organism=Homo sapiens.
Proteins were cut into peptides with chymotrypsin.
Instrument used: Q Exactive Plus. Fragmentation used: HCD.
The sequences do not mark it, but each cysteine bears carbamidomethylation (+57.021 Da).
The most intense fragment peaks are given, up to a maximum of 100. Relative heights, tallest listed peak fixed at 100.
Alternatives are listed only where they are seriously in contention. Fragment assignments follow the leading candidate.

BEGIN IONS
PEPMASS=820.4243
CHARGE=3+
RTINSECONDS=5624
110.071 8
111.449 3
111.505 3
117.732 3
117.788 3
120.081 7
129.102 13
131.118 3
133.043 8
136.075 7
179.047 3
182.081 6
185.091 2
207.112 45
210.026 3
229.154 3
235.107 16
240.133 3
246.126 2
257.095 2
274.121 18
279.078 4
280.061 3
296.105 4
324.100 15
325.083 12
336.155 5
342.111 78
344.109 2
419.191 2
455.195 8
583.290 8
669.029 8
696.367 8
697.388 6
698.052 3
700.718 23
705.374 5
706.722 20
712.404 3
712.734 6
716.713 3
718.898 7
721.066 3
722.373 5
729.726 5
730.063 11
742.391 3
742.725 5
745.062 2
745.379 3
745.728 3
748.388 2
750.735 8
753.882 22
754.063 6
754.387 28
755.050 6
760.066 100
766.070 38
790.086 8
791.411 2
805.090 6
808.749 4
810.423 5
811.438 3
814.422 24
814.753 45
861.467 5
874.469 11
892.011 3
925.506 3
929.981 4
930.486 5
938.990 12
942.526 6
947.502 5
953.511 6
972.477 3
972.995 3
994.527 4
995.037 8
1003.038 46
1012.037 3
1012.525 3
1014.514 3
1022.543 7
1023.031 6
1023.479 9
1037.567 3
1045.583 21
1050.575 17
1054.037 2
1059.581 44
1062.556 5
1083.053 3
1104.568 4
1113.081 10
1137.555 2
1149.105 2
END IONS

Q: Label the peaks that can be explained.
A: 182.081 (y1+); 342.111 (y2+); 455.195 (y3+); 583.290 (y4+); 953.511 (y7+); 718.898 (y11++); 861.467 (y13++); 1012.037 (y16++); 1062.556 (y17++); 1113.081 (y18++); 742.391 (y18+++); 791.411 (y19+++); 235.107 (b2+); 336.155 (b3+); 1023.479 (b9+); 696.367 (b12++); 753.882 (b13++); 810.423 (b14++); 874.469 (b15++); 938.990 (b16++); 1003.038 (b17++); 1059.581 (b18++); 324.100 (y2-H2O+); 1054.037 (y17-NH3++); 1104.568 (y18-NH3++); 419.191 (b4-H2O+); 929.981 (b16-H2O++); 930.486 (b16-NH3++); 994.527 (b17-NH3++); 1050.575 (b18-H2O++); 207.112 (a2+); 814.422 (precursor-H2O+++); 814.753 (precursor-NH3+++); 246.126 (internal-LC-CO); 274.121 (internal-LC); 120.081 (immonium F); 133.043 (immonium C(cam)); 136.075 (immonium Y); 742.725 (y18+++ isotope); 754.387 (b13++ isotope); 995.037 (b17-NH3++ isotope)

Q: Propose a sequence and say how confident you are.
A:
* SFTTTAEREIVRDIKEKLCY (99%)